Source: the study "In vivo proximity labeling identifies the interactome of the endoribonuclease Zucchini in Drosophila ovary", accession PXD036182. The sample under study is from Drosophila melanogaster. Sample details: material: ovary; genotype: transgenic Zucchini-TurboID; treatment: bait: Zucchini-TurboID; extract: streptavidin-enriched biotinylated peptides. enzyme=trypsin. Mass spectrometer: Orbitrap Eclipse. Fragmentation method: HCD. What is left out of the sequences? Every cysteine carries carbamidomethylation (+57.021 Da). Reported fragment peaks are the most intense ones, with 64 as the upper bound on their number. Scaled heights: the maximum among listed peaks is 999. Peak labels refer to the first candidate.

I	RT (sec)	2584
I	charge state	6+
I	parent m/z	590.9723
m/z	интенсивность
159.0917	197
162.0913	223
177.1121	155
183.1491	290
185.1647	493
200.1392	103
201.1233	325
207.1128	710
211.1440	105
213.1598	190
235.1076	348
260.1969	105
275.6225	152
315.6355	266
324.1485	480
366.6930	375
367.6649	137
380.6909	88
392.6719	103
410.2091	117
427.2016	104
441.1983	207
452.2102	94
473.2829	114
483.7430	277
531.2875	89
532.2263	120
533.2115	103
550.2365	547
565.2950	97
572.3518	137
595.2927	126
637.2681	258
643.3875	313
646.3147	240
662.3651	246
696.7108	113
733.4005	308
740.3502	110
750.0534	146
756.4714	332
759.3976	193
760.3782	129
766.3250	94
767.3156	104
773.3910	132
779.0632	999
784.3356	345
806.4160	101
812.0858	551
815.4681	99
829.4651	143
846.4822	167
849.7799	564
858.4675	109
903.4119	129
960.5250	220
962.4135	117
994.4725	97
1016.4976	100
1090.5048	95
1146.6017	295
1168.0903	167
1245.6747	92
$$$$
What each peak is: 260.1969: y2+, 662.3651: y5+, 733.4005: y6+, 846.4822: y7+, 960.5250: y8+, 1146.6017: y9+, 1245.6747: y10+, 696.7108: y17+++, 750.0534: y18+++, 1168.0903: y19++, 779.0632: y19+++, 812.0858: y20+++, 849.7799: y21+++, 235.1076: b2+, 784.3356: b7+, 392.6719: b7++, 441.1983: b8++, 994.4725: b9+, 829.4651: y7-NH3+, 565.2950: y9-NH3++, 766.3250: b7-H2O+, 767.3156: b7-NH3+, 207.1128: a2+, 183.1491: internal PI-CO, 185.1647: internal IV-CO, 201.1233: internal TV, 211.1440: internal PI, 213.1598: internal IV, 550.2365: internal PNHSN, 159.0917: W immonium
Putative peptide: FSPNHSNPIIVSCGWDRTVKVWNLANCKLK, almost certain, 99%
Modifications: only the fixed ones
Monoisotopic mass: 3539.7918 Da
Mass error: -0.5 ppm
Matched intensity: 59%
Bond coverage: 15 of 29
Protein: Small ribosomal subunit protein RACK1 (Rack1, O18640)
Protein's organism: Drosophila melanogaster
Neutral mass: 3539.790 Da